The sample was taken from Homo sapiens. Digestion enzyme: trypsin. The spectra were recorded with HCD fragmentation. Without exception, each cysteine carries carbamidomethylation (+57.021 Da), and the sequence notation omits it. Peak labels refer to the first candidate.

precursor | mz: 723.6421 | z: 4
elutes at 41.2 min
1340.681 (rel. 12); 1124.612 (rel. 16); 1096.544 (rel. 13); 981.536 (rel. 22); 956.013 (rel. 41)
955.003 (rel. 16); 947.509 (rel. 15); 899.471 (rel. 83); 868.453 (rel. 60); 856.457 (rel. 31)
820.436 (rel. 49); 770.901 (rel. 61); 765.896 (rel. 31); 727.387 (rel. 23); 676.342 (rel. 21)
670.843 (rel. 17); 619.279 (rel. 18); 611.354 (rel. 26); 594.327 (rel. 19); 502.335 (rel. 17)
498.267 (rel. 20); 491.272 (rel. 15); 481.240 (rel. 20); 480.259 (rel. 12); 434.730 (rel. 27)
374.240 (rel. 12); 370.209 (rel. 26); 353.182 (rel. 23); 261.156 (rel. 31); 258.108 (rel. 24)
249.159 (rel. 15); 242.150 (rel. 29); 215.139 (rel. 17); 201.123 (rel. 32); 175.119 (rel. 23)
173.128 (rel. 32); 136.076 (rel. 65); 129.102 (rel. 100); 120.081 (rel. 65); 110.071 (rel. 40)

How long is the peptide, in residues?
Length: 26 residues.

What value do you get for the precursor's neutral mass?
Take the m/z, subtract 1.00728, multiply what remains by 4, and you get 2890.539 Da.

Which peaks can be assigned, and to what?
261.156	y2 +NK
374.240	y3 +L
502.335	y4 +K
1124.612	y10
1340.681	y12 +TD
670.843	y12^2+
727.387	y13^2+ +L
770.901	y14^2+ +S
820.436	y15^2+ +V
899.471	y17^2+ +SA
956.013	y18^2+ +L
242.150	b2 +QL
370.209	b3 +Q
498.267	b4 +Q
611.354	b5 +L
868.453	b7 +QE
981.536	b8 +L
129.102	y1-H2O
353.182	b3-NH3
480.259	b4-H2O
481.240	b4-NH3
594.327	b5-NH3
173.128	int(LS-CO)
201.123	int(LS)
215.139	int(LT)
258.108	int(QE)
110.071	imm H

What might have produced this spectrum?
QLQQLQELLSAVSLTDHEGLADKLNK
How sure: 99%
Could also be: none